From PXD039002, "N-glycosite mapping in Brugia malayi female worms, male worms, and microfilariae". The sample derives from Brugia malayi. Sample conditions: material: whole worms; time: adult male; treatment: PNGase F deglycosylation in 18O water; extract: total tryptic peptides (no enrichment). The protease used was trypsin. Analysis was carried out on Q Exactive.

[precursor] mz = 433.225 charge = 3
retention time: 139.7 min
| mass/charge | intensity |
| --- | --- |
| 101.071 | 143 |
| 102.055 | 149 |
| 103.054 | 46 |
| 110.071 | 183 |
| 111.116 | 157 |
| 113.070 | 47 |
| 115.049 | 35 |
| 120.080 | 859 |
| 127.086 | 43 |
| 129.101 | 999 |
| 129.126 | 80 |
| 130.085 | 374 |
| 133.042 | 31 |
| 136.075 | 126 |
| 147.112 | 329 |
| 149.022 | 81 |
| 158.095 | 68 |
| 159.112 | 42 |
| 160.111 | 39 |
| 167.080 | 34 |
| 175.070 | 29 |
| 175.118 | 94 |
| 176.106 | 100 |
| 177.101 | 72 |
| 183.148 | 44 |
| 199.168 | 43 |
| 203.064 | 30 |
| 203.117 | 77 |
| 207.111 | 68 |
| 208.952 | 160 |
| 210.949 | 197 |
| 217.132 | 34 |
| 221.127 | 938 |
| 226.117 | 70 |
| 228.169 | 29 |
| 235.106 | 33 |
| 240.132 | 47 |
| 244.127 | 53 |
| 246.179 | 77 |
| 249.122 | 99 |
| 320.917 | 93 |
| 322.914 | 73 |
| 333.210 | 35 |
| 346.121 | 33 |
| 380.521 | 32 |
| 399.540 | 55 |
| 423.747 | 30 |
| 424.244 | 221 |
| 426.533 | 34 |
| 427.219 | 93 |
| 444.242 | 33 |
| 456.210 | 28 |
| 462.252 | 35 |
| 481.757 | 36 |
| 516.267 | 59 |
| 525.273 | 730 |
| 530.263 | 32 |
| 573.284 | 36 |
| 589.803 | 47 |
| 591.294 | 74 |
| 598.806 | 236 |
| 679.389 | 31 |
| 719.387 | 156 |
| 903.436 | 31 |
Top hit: TFSDKKEESVK, 0.99
Chemical formula: C56H92N14O21; Calculated mass: 1296.6561 Da; Matched intensity: 71%; Bonds covered: 10 of 10; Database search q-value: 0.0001
Labelled peaks:
m/z 129.101: y1-18
m/z 221.127: a2
m/z 120.080: imm(F)
m/z 525.273: y9^2
m/z 130.085: y1-17
m/z 147.112: y1
m/z 598.806: y10^2
m/z 424.244: y7^2
m/z 719.387: y6
m/z 102.055: imm(E)
m/z 249.122: b2
m/z 427.219: precursor-18^3
m/z 246.179: y2
m/z 591.294: y5
m/z 207.111: int. FS-28
m/z 516.267: y9-18^2
m/z 399.540: y10^3
m/z 244.127: int. DK
m/z 589.803: y10-18^2
m/z 481.757: y8^2
m/z 573.284: y5-18
m/z 333.210: y3
m/z 462.252: y4
m/z 444.242: y4-18
m/z 235.106: int. FS
m/z 346.121: int. EES
m/z 203.064: int. SD
m/z 175.070: int. SD-28
m/z 228.169: y2-18